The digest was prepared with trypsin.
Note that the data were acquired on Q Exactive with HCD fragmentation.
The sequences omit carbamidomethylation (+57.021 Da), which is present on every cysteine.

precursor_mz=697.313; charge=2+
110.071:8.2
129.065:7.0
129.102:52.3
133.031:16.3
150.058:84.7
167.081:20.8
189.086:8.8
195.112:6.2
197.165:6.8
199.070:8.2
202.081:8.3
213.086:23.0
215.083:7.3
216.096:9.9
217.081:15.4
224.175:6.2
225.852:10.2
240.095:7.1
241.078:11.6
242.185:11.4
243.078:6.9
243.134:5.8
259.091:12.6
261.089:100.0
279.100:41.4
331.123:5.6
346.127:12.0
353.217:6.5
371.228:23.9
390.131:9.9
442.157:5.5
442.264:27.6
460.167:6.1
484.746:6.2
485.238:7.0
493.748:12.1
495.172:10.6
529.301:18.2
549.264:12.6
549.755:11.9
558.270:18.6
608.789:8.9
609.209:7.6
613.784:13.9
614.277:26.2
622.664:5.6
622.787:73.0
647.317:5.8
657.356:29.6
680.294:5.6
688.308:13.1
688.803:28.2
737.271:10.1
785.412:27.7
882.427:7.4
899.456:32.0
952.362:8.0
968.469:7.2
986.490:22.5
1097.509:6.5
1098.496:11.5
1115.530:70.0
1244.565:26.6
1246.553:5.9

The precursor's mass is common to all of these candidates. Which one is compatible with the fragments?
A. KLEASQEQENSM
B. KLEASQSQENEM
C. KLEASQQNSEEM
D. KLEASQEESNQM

The peptide is KLEASQQNSEEM (C).

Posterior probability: 0.99
Labelled peaks: 150.058 [y1]; 279.100 [y2]; 495.172 [y4]; 609.209 [y5]; 737.271 [y6]; 952.362 [y8]; 242.185 [b2]; 371.228 [b3]; 442.264 [b4]; 529.301 [b5]; 657.356 [b6]; 785.412 [b7]; 899.456 [b8]; 986.490 [b9]; 493.748 [b9++]; 1115.530 [b10]; 558.270 [b10++]; 1244.565 [b11]; 622.787 [b11++]; 261.089 [y2-H2O]; 390.131 [y3-H2O]; 224.175 [b2-H2O]; 353.217 [b3-H2O]; 882.427 [b8-NH3]; 968.469 [b9-H2O]; 484.746 [b9-H2O++]; 485.238 [b9-NH3++]; 1097.509 [b10-H2O]; 1098.496 [b10-NH3]; 549.264 [b10-H2O++]; 549.755 [b10-NH3++]; 613.784 [b11-H2O++]; 614.277 [b11-NH3++]; 688.308 [precursor-H2O++]; 688.803 [precursor-NH3++]; 189.086 [internal SE-CO]; 199.070 [internal SE-H2O]; 202.081 [internal NS]; 216.096 [internal SQ]; 217.081 [internal SE]; 243.134 [internal LE]; 259.091 [internal EE]; 331.123 [internal NSE]; 460.167 [internal NSEE]